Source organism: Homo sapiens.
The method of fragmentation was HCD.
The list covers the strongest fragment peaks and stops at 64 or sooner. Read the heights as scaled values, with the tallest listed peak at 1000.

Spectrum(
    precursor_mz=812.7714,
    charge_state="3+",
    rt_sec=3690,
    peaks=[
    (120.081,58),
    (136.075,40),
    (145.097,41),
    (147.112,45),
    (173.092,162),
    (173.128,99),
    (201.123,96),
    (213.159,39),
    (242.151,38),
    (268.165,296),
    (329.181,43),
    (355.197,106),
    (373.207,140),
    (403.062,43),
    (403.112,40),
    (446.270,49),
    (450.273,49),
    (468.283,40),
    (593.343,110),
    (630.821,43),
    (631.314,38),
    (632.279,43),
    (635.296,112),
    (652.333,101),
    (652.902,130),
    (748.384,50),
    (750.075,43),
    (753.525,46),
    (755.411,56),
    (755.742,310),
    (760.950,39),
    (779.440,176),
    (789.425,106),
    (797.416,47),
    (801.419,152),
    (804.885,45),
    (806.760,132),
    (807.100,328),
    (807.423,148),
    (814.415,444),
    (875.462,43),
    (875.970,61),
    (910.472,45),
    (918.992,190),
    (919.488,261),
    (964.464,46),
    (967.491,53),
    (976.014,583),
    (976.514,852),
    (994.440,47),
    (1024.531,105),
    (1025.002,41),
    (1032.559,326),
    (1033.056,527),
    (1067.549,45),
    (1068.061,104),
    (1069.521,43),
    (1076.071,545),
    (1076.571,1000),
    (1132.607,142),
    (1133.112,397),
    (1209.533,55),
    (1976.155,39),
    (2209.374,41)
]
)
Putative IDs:
1. ATLSLNSNDSEPKYYPIAVLLK	0.99
Mass error: -1.0 ppm
Bond coverage: 11 of 21
Protein match: Advillin (AVIL, O75366)
Residues: 745-766
Order taken from the database: A1-T2, S10-E11, P12-Y15, P16-L21
Fragment ions: y1+ = 147.11; y7+ = 753.53; y11++ = 652.90; y13++ = 760.95; y15++ = 875.46; y16++ = 918.99; y17++ = 976.01; y18++ = 1032.56; y19++ = 1076.07; y20++ = 1132.61; y20+++ = 755.41; b2+ = 173.09; b4+ = 373.21; b8+ = 801.42; y16-NH3++ = 910.47; y17-NH3++ = 967.49; y19-NH3++ = 1067.55; b3-H2O+ = 268.17; b4-H2O+ = 355.20; b5-H2O+ = 468.28; a2+ = 145.10; parent-H2O+++ = 806.76; parent-NH3+++ = 807.10; immonium Y = 136.08; y15++ iso1 = 875.97; y16++ iso1 = 919.49; y17++ iso1 = 976.51; y18++ iso1 = 1033.06; y19++ iso1 = 1076.57